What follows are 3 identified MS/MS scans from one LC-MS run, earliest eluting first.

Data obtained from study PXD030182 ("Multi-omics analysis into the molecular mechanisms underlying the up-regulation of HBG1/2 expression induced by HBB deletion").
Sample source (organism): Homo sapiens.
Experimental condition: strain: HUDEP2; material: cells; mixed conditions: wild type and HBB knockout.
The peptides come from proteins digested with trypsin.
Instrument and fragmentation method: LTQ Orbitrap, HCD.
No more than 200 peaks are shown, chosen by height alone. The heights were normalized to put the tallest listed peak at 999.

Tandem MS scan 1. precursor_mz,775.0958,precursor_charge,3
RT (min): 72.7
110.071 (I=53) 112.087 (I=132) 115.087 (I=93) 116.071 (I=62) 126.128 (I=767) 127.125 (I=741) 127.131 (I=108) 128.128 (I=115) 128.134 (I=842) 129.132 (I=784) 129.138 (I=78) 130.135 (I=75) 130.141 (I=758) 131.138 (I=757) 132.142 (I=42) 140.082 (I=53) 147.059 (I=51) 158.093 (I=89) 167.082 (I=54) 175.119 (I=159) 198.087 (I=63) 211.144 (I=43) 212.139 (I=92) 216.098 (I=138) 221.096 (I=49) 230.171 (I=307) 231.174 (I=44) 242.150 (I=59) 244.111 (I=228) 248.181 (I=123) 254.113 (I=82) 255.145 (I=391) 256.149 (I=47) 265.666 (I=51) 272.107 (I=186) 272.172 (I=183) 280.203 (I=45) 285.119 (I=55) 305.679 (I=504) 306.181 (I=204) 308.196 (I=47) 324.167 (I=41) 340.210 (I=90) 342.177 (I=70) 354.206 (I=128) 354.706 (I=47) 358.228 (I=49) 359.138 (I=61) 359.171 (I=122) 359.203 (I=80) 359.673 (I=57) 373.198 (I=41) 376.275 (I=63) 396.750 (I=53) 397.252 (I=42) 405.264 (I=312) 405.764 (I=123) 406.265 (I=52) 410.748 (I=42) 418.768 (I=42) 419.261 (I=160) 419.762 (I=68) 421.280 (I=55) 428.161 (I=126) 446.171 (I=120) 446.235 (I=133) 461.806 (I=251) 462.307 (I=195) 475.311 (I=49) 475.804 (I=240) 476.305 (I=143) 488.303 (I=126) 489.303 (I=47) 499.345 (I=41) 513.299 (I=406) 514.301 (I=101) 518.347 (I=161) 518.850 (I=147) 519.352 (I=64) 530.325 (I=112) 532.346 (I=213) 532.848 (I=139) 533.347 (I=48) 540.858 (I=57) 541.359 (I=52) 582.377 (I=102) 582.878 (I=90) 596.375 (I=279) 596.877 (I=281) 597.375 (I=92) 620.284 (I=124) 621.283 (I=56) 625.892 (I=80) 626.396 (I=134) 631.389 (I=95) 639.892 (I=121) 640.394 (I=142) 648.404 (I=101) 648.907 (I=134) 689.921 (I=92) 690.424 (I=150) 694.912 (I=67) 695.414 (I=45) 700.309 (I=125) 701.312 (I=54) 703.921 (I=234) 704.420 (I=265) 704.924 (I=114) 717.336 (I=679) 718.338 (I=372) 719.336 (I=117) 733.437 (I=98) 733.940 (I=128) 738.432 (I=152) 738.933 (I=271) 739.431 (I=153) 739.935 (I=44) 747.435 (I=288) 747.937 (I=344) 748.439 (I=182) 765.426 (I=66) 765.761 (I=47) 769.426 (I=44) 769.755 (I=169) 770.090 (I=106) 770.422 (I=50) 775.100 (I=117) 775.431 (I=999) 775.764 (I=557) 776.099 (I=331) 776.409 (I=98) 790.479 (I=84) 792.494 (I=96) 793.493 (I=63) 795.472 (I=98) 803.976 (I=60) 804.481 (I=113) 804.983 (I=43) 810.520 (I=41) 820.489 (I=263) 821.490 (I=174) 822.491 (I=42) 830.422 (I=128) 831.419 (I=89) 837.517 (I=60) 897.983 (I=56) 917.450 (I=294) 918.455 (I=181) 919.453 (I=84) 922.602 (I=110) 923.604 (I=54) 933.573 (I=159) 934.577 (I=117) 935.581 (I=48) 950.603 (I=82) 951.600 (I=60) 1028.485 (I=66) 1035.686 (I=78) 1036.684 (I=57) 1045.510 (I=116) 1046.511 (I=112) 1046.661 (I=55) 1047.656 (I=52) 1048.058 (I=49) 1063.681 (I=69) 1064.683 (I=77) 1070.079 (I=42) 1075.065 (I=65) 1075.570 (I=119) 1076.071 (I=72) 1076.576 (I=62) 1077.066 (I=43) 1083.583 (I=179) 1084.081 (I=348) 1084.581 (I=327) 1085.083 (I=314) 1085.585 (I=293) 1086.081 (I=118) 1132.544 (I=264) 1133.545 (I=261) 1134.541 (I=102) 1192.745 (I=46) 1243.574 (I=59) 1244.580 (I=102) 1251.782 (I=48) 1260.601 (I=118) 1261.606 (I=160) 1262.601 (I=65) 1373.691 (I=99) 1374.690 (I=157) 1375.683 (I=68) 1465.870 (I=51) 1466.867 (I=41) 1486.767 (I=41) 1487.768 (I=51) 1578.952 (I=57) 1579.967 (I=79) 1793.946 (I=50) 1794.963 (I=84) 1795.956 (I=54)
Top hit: [+229.1629]-GSRPPLILQSQSLPC[+71.0371]SSPR, strong, 90%
Assignments: 175.119 is y1 +R, 272.172 is y2 +P, 359.203 is y3 +S, 446.235 is y4 +S, 620.284 is y5 +C[+71.0371], 717.336 is y6 +P, 359.171 is y6++, 830.422 is y7 +L, 917.450 is y8 +S, 1045.510 is y9 +Q, 1132.544 is y10 +S, 1260.601 is y11 +Q, 1373.691 is y12 +L, 1486.767 is y13 +I, 1793.946 is y16 +PPL, 530.325 is b3 +[+229.1629]-GSR, 265.666 is b3++, 837.517 is b6 +PPL, 419.261 is b6++, 950.603 is b7 +I, 475.804 is b7++, 1063.681 is b8 +L, 532.346 is b8++, 596.375 is b9++ +Q, 639.892 is b10++ +S, 703.921 is b11++ +Q, 747.435 is b12++ +S, 803.976 is b13++ +L, 158.093 is y1-NH3, 255.145 is y2-NH3, 342.177 is y3-NH3, 700.309 is y6-NH3, 1028.485 is y9-NH3, 1243.574 is y11-NH3, 513.299 is b3-NH3, 305.679 is b4-NH3++, 354.206 is b5-NH3++, 820.489 is b6-NH3, 410.748 is b6-NH3++, 933.573 is b7-NH3, 1046.661 is b8-NH3, 694.912 is b11-H2O++, 738.432 is b12-H2O++, 795.472 is b13-NH3++, 922.602 is a7, 1035.686 is a8, 769.426 is precursor-NH3+++, 775.100 is precursor+++, 198.087 is int(QS-H2O), 211.144 is int(PL), 216.098 is int(QS), 242.150 is int(LQ), 244.111 is int(PC[+71.0371]-CO), 272.107 is int(PC[+71.0371]), 308.196 is int(PPL), 359.138 is int(PC[+71.0371]S), 421.280 is int(PPLI), 446.171 is int(PC[+71.0371]SS), 112.087 is immonium R-NH3, 230.171 is intact tag, 126.128 is tag reporter, 127.125 is tag reporter, 127.131 is tag reporter, 128.128 is tag reporter, 128.134 is tag reporter, 129.132 is tag reporter, 129.138 is tag reporter, 130.135 is tag reporter, 130.141 is tag reporter, 131.138 is tag reporter, 132.142 is tag reporter 13C, 231.174 is intact tag 13C, 256.149 is y2-NH3 13C, 306.181 is b4-NH3++ 13C, 354.706 is b5-NH3++ 13C, 359.673 is y6++ 13C, 419.762 is b6++ 13C, 476.305 is b7++ 13C, 514.301 is b3-NH3 13C, 532.848 is b8++ 13C, 533.347 is b8++ 13C2, 596.877 is b9++ 13C, 597.375 is b9++ 13C2, 621.283 is y5 13C, 640.394 is b10++ 13C, 695.414 is b11-H2O++ 13C, 701.312 is y6-NH3 13C, 704.420 is b11++ 13C, 704.924 is b11++ 13C2, 718.338 is y6 13C, 719.336 is y6 13C2, 738.933 is b12-H2O++ 13C, 739.431 is b12-H2O++ 13C2, 739.935 is b12-H2O++ 13C3, 747.937 is b12++ 13C, 748.439 is b12++ 13C2, 804.481 is b13++ 13C, 804.983 is b13++ 13C2, 821.490 is b6-NH3 13C, 822.491 is b6-NH3 13C2, 831.419 is y7 13C, 918.455 is y8 13C, 919.453 is y8 13C2, 923.604 is a7 13C, 934.577 is b7-NH3 13C, 935.581 is b7-NH3 13C2, 951.600 is b7 13C, 1036.684 is a8 13C, 1046.511 is y9 13C, 1047.656 is b8-NH3 13C, 1064.683 is b8 13C, 1133.545 is y10 13C, 1134.541 is y10 13C2, 1261.606 is y11 13C, 1262.601 is y11 13C2, 1374.690 is y12 13C, 1375.683 is y12 13C2, 1487.768 is y13 13C, 1794.963 is y16 13C, 1795.956 is y16 13C2

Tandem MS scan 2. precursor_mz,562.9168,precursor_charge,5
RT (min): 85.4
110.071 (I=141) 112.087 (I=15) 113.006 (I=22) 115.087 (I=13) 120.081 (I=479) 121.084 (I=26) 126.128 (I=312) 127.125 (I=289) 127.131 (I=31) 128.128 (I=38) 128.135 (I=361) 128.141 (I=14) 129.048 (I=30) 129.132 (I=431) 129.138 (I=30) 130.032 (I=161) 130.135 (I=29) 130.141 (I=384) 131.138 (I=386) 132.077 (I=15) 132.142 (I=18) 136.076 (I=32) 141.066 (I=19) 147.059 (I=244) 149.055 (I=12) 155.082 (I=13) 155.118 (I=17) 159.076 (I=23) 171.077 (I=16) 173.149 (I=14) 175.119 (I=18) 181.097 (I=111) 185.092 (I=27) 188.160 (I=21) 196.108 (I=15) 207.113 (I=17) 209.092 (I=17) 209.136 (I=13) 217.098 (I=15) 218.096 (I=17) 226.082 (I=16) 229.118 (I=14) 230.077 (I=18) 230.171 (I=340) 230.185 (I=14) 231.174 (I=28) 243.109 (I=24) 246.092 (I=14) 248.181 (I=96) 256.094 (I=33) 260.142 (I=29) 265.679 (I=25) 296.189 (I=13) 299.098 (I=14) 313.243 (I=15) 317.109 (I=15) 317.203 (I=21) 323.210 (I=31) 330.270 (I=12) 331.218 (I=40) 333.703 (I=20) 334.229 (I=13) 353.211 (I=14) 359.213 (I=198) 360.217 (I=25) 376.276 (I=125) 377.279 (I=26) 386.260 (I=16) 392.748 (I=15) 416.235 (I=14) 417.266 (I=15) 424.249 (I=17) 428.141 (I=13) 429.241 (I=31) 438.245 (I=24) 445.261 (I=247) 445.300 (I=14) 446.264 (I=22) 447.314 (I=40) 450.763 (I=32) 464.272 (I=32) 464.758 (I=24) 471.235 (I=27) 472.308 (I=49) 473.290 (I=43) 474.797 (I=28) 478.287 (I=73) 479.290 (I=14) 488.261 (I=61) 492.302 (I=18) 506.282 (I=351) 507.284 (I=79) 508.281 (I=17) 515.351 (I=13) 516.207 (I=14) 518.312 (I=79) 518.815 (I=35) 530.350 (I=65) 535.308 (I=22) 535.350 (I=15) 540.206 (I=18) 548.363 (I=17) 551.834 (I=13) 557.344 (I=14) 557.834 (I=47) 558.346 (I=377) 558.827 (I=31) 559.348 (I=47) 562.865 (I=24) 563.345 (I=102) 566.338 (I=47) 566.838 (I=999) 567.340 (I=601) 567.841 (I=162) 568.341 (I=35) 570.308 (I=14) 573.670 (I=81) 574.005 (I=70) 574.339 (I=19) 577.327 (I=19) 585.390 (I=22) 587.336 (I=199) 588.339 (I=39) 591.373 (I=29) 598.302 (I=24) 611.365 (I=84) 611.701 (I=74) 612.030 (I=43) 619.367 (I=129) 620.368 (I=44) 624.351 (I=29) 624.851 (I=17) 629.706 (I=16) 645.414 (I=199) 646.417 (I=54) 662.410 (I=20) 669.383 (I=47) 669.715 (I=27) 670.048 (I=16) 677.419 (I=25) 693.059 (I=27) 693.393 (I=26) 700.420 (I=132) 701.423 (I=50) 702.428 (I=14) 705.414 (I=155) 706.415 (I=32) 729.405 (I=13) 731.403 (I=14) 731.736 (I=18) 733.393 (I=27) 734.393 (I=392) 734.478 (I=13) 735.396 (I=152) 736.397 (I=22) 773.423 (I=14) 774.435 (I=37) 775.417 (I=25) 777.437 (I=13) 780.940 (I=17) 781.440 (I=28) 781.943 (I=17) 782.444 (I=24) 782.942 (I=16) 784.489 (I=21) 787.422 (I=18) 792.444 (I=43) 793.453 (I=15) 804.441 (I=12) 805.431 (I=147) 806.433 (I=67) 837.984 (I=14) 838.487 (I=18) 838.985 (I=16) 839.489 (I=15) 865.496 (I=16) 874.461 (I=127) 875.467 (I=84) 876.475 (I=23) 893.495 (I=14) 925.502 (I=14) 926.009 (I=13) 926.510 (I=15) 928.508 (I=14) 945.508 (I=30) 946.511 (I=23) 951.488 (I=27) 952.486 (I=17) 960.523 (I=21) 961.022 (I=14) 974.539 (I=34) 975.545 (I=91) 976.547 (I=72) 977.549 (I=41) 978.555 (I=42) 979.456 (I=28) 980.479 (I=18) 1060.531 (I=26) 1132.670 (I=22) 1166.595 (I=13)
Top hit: [+229.1629]-EFIDAC[+71.0371]LNK[+229.1629]DPSFRPTAK[+229.1629], strong, 90%
Assignments: 376.276 is y1 +K[+229.1629], 447.314 is y2 +A, 548.363 is y3 +T, 645.414 is y4 +P, 323.210 is y4++, 474.797 is y6++ +FR, 518.312 is y7++ +S, 1132.670 is y8 +P, 566.838 is y8++, 624.351 is y9++ +D, 573.670 is y11+++ +NK[+229.1629], 611.365 is y12+++ +L, 669.383 is y13+++ +C[+71.0371], 693.059 is y14+++ +A, 731.403 is y15+++ +D, 359.213 is b1 +[+229.1629]-E, 506.282 is b2 +F, 619.367 is b3 +I, 734.393 is b4 +D, 805.431 is b5 +A, 530.350 is y3-H2O, 265.679 is y3-H2O++, 784.489 is y5-NH3, 392.748 is y5-NH3++, 557.834 is y8-H2O++, 787.422 is b5-H2O, 773.423 is b9-H2O++, 331.218 is a1, 478.287 is a2, 591.373 is a3, 777.437 is a5, 185.092 is int(PS), 218.096 is int(AC[+71.0371]-CO), 229.118 is int(ID), 246.092 is int(AC[+71.0371]), 445.300 is int(K[+229.1629]D-CO), 472.308 is int(NK[+229.1629]), 473.290 is int(K[+229.1629]D), 488.261 is int(PSFR), 585.390 is int(LNK[+229.1629]), 587.336 is int(NK[+229.1629]D), 700.420 is int(LNK[+229.1629]D), 112.087 is immonium R-NH3, 120.081 is immonium F, 230.171 is intact tag, 126.128 is tag reporter, 127.125 is tag reporter, 127.131 is tag reporter, 128.128 is tag reporter, 128.135 is tag reporter, 128.141 is tag reporter, 129.132 is tag reporter, 129.138 is tag reporter, 130.135 is tag reporter, 130.141 is tag reporter, 131.138 is tag reporter, 121.084 is immonium F 13C, 132.142 is tag reporter 13C, 231.174 is intact tag 13C, 360.217 is b1 13C, 377.279 is y1 13C, 479.290 is a2 13C, 507.284 is b2 13C, 518.815 is y7++ 13C, 567.340 is y8++ 13C, 567.841 is y8++ 13C2, 568.341 is y8++ 13C3, 574.005 is y11+++ 13C, 574.339 is y11+++ 13C2, 588.339 is int(NK[+229.1629]D) 13C, 611.701 is y12+++ 13C, 612.030 is y12+++ 13C2, 620.368 is b3 13C, 624.851 is y9++ 13C, 646.417 is y4 13C, 669.715 is y13+++ 13C, 670.048 is y13+++ 13C2, 693.393 is y14+++ 13C, 701.423 is int(LNK[+229.1629]D) 13C, 702.428 is int(LNK[+229.1629]D) 13C2, 731.736 is y15+++ 13C, 735.396 is b4 13C, 736.397 is b4 13C2, 806.433 is b5 13C

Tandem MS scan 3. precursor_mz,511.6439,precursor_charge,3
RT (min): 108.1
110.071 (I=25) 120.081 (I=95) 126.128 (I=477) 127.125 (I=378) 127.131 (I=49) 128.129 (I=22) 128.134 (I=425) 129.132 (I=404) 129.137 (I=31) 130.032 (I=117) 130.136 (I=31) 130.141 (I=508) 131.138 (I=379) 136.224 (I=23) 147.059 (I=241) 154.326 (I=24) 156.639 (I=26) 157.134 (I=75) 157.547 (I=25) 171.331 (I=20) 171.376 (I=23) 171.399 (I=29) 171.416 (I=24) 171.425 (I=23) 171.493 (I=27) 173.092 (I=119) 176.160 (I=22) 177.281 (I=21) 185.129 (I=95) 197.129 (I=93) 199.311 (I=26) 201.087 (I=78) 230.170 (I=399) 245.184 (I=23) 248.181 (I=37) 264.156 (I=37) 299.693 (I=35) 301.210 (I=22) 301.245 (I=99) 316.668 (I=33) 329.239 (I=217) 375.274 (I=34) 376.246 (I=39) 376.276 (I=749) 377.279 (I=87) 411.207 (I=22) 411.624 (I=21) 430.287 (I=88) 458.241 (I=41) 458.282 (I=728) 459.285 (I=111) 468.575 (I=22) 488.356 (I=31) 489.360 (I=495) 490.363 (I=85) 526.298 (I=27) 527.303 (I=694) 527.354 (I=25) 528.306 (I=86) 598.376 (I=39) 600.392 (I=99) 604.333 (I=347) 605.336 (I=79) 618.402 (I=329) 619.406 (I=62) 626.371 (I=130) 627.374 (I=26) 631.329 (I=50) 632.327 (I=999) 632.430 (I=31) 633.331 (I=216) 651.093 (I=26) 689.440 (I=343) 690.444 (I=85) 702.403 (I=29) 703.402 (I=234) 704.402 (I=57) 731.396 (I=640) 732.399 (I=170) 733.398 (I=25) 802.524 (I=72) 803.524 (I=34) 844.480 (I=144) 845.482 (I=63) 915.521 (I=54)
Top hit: [+229.1629]-VEC[+71.0371]VLAELK[+229.1629], strong, 90%
Assignments: 376.276 is y1 +K[+229.1629], 489.360 is y2 +L, 245.184 is y2++, 618.402 is y3 +E, 689.440 is y4 +A, 802.524 is y5 +L, 329.239 is b1 +[+229.1629]-V, 458.282 is b2 +E, 632.327 is b3 +C[+71.0371], 731.396 is b4 +V, 844.480 is b5 +L, 915.521 is b6 +A, 600.392 is y3-H2O, 301.245 is a1, 430.287 is a2, 604.333 is a3, 703.402 is a4, 157.134 is int(LA-CO), 173.092 is int(AE-CO), 185.129 is int(LA), 201.087 is int(AE), 458.241 is int(C[+71.0371]VLA), 230.170 is intact tag, 126.128 is tag reporter, 127.125 is tag reporter, 127.131 is tag reporter, 128.129 is tag reporter, 128.134 is tag reporter, 129.132 is tag reporter, 129.137 is tag reporter, 130.136 is tag reporter, 130.141 is tag reporter, 131.138 is tag reporter, 377.279 is y1 13C, 459.285 is b2 13C, 490.363 is y2 13C, 605.336 is a3 13C, 619.406 is y3 13C, 633.331 is b3 13C, 690.444 is y4 13C, 704.402 is a4 13C, 732.399 is b4 13C, 733.398 is b4 13C2, 803.524 is y5 13C, 845.482 is b5 13C